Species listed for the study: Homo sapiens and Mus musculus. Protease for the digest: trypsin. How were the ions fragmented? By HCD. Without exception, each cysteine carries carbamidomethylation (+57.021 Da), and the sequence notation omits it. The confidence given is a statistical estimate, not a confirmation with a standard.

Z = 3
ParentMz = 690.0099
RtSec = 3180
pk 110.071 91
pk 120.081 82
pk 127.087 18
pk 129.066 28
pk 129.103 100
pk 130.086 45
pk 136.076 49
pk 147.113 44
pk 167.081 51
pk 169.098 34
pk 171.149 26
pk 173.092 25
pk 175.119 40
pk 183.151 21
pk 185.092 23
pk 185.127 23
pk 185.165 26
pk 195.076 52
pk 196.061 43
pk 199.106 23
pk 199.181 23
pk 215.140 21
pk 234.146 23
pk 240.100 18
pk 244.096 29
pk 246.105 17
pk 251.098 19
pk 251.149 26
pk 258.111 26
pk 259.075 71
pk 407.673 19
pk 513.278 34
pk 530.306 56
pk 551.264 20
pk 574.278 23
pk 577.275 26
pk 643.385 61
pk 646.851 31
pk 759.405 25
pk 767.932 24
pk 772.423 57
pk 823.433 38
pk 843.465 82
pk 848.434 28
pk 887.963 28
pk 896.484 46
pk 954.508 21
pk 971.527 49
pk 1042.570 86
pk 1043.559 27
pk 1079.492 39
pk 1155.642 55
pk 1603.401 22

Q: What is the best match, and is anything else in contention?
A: EM[+15.9949]EQELHLAQAEIQNLR
Confidence: almost certain, 99%

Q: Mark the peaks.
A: 110.07 is imm(H); 175.12 is y1; 185.13 is internal-LA; 240.10 is internal-EQ-H2O; 251.15 is internal-LH; 258.11 is internal-EQ; 259.08 is b2-H2O; 513.28 is y4-NH3; 530.31 is y4; 643.39 is y5; 646.85 is y11 2+; 759.41 is y13-NH3 2+; 767.93 is y13 2+; 772.42 is y6; 823.43 is y14-NH3 2+; 843.47 is y7; 887.96 is y15-NH3 2+; 896.48 is y15 2+; 954.51 is y8-NH3; 971.53 is y8; 1042.57 is y9; 1079.49 is b9-H2O; 1155.64 is y10

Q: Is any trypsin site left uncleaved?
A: No missed sites.